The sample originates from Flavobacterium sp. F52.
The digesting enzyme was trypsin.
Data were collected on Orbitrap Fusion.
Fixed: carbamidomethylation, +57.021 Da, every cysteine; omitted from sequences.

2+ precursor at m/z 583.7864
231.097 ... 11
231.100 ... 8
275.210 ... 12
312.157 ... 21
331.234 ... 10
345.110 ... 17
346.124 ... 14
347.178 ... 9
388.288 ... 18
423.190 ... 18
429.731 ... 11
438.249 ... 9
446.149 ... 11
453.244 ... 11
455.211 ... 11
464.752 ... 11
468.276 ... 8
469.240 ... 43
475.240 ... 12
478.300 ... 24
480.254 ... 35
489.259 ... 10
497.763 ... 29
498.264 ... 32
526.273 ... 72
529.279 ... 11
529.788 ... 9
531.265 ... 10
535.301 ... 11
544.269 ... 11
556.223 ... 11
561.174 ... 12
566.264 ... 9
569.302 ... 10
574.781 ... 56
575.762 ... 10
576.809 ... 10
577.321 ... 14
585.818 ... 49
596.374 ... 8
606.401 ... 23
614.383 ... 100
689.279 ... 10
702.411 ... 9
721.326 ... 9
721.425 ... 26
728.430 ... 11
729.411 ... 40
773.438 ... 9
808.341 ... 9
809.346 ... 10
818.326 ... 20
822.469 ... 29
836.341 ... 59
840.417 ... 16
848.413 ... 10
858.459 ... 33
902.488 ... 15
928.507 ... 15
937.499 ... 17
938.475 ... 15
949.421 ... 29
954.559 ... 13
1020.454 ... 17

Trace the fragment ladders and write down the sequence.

The precursor m/z of 583.7864 at charge 2+ translates to a neutral mass of 1165.558 Da.

The y ladder begins at 19.018 (water plus a proton) and is read from the C-terminus:
y 331.234: +312.216 = a mass that would fit R + R
y 478.300: +147.066 = F
y 606.401: +128.101 = K
y 721.425: +115.024 = D
y 822.469: +101.044 = T
y 937.499: +115.030 = D
From the last y ion to the intact peptide (MH+): 229.07 = tentatively D + N, order unknown

b ladder, starting at 1.007 for a proton, read from the N-terminus:
b 345.110: +344.103 = a gap that this step does not resolve
b 446.149: +101.039 = T
b 561.174: +115.025 = D
b 689.279: +128.105 = K
b 836.341: +147.062 = F
b 949.421: +113.080 = L/I
b 1020.454: +71.033 = A
Last b -> MH+ - H2O (whole peptide): 128.10 = K

Result: [gap 229.07]DTDKFLAK, incomplete where a mass is shown. Read L as L or I.

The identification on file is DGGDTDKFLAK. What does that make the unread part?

Gap 229.07 -> DGG (229.070)
Calculated mass 1165.562 Da; observed 1165.558 Da.

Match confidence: confident
Assignments: 331.234 (y3), 478.300 (y4), 606.401 (y5), 721.425 (y6), 822.469 (y7), 937.499 (y8), 497.763 (y9^2+), 526.273 (y10^2+), 345.110 (b4), 446.149 (b5), 561.174 (b6), 689.279 (b7), 836.341 (b8), 949.421 (b9), 1020.454 (b10), 489.259 (y9-NH3^2+), 818.326 (b8-H2O), 808.341 (a8), 574.781 (precursor-H2O^2+), 498.264 (y9^2+ isotope)